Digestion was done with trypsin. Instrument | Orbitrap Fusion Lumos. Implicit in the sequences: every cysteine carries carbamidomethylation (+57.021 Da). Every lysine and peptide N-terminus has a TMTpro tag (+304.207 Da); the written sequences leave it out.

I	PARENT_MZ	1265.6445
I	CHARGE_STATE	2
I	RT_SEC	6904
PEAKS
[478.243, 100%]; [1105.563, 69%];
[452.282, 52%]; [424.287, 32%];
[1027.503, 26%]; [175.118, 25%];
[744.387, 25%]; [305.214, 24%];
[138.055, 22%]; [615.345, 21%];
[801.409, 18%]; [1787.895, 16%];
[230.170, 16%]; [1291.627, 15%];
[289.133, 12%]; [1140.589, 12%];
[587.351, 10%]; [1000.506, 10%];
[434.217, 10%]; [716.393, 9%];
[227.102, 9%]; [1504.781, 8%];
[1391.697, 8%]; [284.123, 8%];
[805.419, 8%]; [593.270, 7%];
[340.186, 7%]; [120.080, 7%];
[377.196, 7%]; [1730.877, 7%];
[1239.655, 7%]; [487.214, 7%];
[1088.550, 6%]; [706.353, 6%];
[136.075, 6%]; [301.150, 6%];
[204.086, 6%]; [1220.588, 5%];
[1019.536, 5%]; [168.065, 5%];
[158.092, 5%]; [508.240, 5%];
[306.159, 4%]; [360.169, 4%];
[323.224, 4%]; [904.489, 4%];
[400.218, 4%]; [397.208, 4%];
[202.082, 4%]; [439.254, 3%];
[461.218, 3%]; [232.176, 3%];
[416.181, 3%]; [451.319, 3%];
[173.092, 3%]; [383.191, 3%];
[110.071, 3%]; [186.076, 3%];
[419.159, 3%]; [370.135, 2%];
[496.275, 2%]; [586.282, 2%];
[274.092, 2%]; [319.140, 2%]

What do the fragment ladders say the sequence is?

Given a precursor m/z of 1265.6445 and a charge of 2+, the neutral mass equals 2529.274 Da.

Take water plus a proton (19.018) as the start and read the y series from the C-terminus:
y1 175.118: +156.100 = R
y2 306.159: +131.041 = M
y3 377.196: +71.037 = A
y4 478.243: +101.047 = T
y5 593.270: +115.027 = D
y6 706.353: +113.083 = L/I
y7 805.419: +99.066 = V
y8 904.489: +99.070 = V
y10 1105.563: +201.074 = a gap that could be N + S
y11 1220.588: +115.025 = D
y12 1291.627: +71.039 = A
The last y ion falls 1238.65 short of MH+, which corresponds to a gap (residues unknown)

Here is the b series, read from the N-terminus and starting from a proton (1.007):
b1 452.282: +451.275 = F with the terminal +304.21
b2 615.345: +163.063 = Y
b3 744.387: +129.042 = E
b4 801.409: +57.022 = G
b6 1027.503: +226.094 = a gap that could be E + P
b7 1140.589: +113.086 = L/I
b8 1239.655: +99.066 = V

These singly charged ions give only part of the sequence: FYEG(226.094 Da)LVAD(201.074 Da)VVLDTAMR. L stands for leucine or isoleucine, which have the same mass.

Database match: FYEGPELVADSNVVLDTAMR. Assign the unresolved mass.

PE weighs 226.095, for the gap of 226.094.
SN weighs 201.075, for the gap of 201.074.
Its calculated mass is 2529.275 Da, and the precursor gives 2529.274.

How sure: 0.99
Interpreted peaks: 120.080 immonium F, 136.075 immonium Y, 158.092 y(1)-NH3, 173.092 TA internal, 175.118 y(1), 202.082 SN internal, 227.102 PE internal, 284.123 EGP internal, 289.133 y(2)-NH3, 301.150 SNV internal, 305.214 intact tag, 306.159 y(2), 340.186 PEL internal, 360.169 y(3)-NH3, 377.196 y(3), 397.208 GPEL internal, 400.218 SNVV internal, 419.159 DTAM internal, 424.287 a(1), 439.254 PELV internal, 452.282 b(1), 461.218 y(4)-NH3, 478.243 y(4), 587.351 a(2), 593.270 y(5), 615.345 b(2), 706.353 y(6), 716.393 a(3), 744.387 b(3), 801.409 b(4), 805.419 y(7), 904.489 y(8), 1027.503 b(6), 1105.563 y(10), 1140.589 b(7), 1220.588 y(11), 1239.655 b(8), 1291.627 y(12)